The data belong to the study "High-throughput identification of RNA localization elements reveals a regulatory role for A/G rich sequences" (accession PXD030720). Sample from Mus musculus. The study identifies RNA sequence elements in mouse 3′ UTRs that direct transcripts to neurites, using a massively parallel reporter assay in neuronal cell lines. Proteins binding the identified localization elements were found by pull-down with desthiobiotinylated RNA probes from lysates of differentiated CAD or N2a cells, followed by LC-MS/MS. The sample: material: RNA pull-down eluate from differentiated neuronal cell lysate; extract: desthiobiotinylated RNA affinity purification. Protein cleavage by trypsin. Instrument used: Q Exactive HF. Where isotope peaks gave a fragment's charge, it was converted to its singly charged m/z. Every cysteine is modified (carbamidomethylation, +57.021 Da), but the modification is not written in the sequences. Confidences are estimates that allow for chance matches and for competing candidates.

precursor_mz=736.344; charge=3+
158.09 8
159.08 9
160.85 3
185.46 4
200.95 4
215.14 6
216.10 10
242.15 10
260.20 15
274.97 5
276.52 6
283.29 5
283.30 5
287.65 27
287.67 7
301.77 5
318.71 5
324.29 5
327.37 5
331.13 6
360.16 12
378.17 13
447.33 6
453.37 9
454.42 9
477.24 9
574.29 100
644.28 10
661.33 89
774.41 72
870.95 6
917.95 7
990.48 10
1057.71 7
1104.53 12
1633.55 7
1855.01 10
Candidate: SAGTETGSNINANSELSPSAGSR
Probability: 0.90
Modified residues: none; Share of listed intensity explained: 65%; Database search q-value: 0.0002; Source protein: Sister chromatid cohesion protein PDS5 homolog A (Pds5a, Q6A026); Neutral mass: 2206.010 Da; Order taken from the database: S1-A2, T4-A12, S14-E15, S19-R23
Fragment assignments: y5 477.24, y6 574.29, y6++ 287.65, y7 661.33, y8 774.41, y10 990.48, y11 1104.53, b2 159.08, b3 216.10, y1-NH3 158.09, int NSE 331.13